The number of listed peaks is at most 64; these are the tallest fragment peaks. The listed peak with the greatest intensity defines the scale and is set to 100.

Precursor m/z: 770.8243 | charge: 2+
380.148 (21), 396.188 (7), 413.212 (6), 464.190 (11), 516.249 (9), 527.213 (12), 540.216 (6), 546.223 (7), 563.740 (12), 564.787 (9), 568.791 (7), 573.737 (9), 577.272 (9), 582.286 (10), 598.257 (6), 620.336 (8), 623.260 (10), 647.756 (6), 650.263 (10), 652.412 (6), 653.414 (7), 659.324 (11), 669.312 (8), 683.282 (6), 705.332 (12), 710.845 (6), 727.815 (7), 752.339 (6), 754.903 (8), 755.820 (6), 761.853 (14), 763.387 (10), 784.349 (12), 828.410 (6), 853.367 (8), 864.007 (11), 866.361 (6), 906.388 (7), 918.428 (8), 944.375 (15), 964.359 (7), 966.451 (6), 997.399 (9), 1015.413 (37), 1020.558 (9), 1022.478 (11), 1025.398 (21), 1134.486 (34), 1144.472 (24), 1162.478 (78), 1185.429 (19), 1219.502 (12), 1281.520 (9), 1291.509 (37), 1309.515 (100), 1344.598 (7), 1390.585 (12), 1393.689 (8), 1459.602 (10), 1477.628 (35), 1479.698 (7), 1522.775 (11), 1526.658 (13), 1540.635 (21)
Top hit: ELLC[+57.0215]C[+57.0215]C[+57.0215]GAIEC[+57.0215]R, probability 90%
Mods: carbamidomethylation on C4, carbamidomethylation on C5, carbamidomethylation on C6 and carbamidomethylation on C11 | Mass error: +2.5 ppm | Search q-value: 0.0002 | Organism: Mus musculus | Measured neutral mass: 1539.634 Da
Matched peaks: 464.190 (y3), 516.249 (b4), 577.272 (y4), 705.332 (y6), 964.359 (b8), 1025.398 (y8), 1185.429 (y9), 1540.635 (prec)

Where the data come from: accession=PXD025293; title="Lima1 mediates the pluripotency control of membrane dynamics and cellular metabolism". The analysed material came from Mus musculus. The digest was prepared with trypsin. Run on timsTOF Pro. Where isotope peaks gave a fragment's charge, it was converted to its singly charged m/z.